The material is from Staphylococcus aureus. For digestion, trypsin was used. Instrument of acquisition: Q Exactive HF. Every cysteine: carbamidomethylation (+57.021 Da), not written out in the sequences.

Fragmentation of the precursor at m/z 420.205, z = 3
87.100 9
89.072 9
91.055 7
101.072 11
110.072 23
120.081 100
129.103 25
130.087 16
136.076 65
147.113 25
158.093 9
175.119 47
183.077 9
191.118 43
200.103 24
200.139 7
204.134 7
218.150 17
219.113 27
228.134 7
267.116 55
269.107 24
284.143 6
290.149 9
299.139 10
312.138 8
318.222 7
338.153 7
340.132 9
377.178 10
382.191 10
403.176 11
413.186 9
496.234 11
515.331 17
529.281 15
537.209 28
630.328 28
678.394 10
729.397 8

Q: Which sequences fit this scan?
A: MHINLLCSDR
Estimated probability: 0.99

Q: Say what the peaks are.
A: 110.072 [H immonium] | 158.093 [y1-17] | 175.119 [y1] | 269.107 [b2] | 290.149 [y2] | 377.178 [y3] | 382.191 [b3] | 496.234 [b4] | 537.209 [y4]